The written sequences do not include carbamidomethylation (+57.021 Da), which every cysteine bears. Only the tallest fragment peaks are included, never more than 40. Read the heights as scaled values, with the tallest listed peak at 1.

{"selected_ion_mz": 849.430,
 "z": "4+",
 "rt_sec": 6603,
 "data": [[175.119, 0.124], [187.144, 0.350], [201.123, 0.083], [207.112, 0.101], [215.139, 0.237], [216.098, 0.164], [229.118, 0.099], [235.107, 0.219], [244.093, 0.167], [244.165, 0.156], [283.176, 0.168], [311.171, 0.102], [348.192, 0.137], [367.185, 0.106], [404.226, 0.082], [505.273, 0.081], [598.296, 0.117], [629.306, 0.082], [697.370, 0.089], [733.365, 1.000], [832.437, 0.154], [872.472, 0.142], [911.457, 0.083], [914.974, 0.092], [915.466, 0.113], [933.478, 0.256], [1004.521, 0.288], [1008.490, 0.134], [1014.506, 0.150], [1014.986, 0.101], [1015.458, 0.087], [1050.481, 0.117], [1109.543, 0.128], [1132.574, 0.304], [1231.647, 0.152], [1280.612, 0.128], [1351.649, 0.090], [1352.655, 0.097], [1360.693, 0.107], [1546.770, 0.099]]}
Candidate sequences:
* ITNEEALAFHLEPTPGKWEVQATVPMTTQR [90%]
Theoretical neutral mass: 3393.7027 Da; Cleavages seen: 13 of 29; Species: Ruegeria pomeroyi; Precursor neutral mass: 3393.691 Da; Residues whose order the peaks leave open: I1-T2, N3-T14, P15-K17, P25-M26, T28-Q29
Fragment annotation:
175.119 y1
187.144 a2
201.123 int(TV)
215.139 b2
216.098 int(TN)
229.118 int(EV)
244.093 int(NE)
283.176 int(PGK)
311.171 b3-H2O
367.185 y6++
404.226 y3
505.273 y4
598.296 int(PGKWE)
697.370 int(PGKWEV)
733.365 y6
832.437 y7
914.974 y16++
915.466 y8-H2O
933.478 y8
1004.521 y9
1132.574 y10
1231.647 y11
1351.649 b12-NH3
1352.655 b12-NH3 isotope
1360.693 y12
1546.770 y13

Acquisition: Species in the dataset: Alteromonas macleodii and Ruegeria pomeroyi DSS-3. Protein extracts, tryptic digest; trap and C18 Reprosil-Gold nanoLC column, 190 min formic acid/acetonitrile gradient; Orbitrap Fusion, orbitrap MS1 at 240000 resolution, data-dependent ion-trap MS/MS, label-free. Sample conditions: strain: DSS-3; material: cells; medium: acetate. The proteins had been digested by trypsin. The mass spectrometer used for acquisition was Orbitrap Fusion.